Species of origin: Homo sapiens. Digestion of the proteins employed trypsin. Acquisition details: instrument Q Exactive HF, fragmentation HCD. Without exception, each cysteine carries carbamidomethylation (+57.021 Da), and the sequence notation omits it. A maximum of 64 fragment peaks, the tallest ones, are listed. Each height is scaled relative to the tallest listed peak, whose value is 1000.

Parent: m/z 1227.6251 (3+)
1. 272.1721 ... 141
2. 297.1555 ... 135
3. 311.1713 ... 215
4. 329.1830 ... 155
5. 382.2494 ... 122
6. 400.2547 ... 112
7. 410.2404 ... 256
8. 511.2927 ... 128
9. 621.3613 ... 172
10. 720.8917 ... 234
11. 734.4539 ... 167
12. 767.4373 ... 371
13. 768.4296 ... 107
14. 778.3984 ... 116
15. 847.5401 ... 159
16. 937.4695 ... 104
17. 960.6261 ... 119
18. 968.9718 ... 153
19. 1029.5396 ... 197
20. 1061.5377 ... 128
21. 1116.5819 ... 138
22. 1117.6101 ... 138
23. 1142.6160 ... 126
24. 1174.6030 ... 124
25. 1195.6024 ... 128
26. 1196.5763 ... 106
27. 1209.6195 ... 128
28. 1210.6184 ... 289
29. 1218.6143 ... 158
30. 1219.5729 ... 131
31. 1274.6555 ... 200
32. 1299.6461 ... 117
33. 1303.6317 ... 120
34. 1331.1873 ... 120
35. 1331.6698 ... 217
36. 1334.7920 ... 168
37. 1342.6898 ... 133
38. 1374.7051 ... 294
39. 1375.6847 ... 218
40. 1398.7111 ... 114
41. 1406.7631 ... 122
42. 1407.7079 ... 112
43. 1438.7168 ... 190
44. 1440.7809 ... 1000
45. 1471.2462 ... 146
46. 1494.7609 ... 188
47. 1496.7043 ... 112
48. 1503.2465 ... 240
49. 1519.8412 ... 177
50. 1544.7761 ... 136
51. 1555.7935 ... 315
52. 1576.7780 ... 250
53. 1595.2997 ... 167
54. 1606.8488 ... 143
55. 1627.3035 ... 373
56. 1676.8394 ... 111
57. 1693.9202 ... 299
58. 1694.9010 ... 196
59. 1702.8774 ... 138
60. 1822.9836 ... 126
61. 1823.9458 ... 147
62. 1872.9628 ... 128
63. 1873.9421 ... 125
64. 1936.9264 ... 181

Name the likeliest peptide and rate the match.
GIGTVTFEQSIEAVQAISM[Oxidation]FN[Deamidated]GQLLFDRPMHVK - 99%

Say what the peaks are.
311.1713 b4-H2O; 329.1830 b4; 410.2404 b5-H2O; 511.2927 b6-H2O; 720.8917 y12 2+; 767.4373 y6; 778.3984 y13 2+; 968.9718 y16 2+; 1029.5396 y8; 1142.6160 y9; 1174.6030 y20 2+; 1274.6555 y22 2+; 1331.1873 y23 2+; 1342.6898 y24-CH4SO 2+; 1374.7051 y24 2+; 1438.7168 y25 2+; 1440.7809 y12; 1471.2462 y26-CH4SO 2+; 1494.7609 y26-NH3 2+; 1503.2465 y26 2+; 1544.7761 y27-CH4SO 2+; 1555.7935 y13; 1576.7780 y27 2+; 1595.2997 y28-CH4SO 2+; 1627.3035 y28 2+; 1676.8394 y29 2+; 1702.8774 y14; 1936.9264 y16

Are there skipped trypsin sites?
There are none.

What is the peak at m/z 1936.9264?
The ion at m/z 1936.9264 is y16, corresponding to the last 16 residues (SMFNGQLLFDRPMHVK), charge 1+.

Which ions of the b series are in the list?
b4.

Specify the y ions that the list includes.
y6, y8, y9, y12, y13, y14, y16, y20, y22, y23, y24, y25, y26, y27, y28 and y29.